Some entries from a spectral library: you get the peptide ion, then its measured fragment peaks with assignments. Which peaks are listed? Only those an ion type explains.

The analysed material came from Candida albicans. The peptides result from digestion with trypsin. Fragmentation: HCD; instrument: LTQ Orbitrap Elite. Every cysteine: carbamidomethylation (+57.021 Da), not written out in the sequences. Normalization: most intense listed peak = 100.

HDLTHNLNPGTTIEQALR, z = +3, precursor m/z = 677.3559
110.072|84.5 immonium H,155.082|15.1 internal PG,175.120|17.8 y1,238.120|8.1 internal PGT-H2O,253.095|25.8 b2,256.130|11.9 internal PGT,302.647|29.2 b5²⁺,359.669|100.0 b6²⁺,416.211|24.1 b7²⁺,449.215|9.8 b4-H2O
464.721|11.6 b8-NH3²⁺,467.229|10.2 b4,473.234|36.0 b8²⁺,487.302|15.1 y4,534.300|9.5 y10-H2O²⁺,543.304|17.6 y10²⁺,604.288|16.3 b5,616.346|30.5 y5,718.329|11.2 b6,729.430|19.5 y6
830.480|24.5 y7,931.529|19.2 y8,945.460|22.0 b8,988.550|23.8 y9,1067.590|9.8 y10-H2O,1085.601|66.3 y10,1199.643|14.8 y11
Estimated probability: 99%

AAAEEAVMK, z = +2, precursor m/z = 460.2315
102.056|28.6 immonium E,104.054|9.3 immonium M,115.088|100.0 a2,129.103|48.1 y1-H2O,130.087|27.4 y1-NH3,143.082|80.8 b2,147.114|44.8 y1,173.093|24.3 internal AE-CO,201.088|42.9 internal AE,214.120|10.3 b3
272.125|11.8 internal AAE,278.155|32.7 y2,300.156|7.9 internal EAV,312.121|8.2 internal AEE-H2O,330.132|23.2 internal AEE,377.224|10.1 y3,401.169|24.5 internal AAEE,448.262|12.0 y4,577.305|21.9 y5,688.335|9.2 y6-H2O
706.347|30.5 y6,777.385|38.2 y7,848.425|7.9 y8
Estimated probability: 90%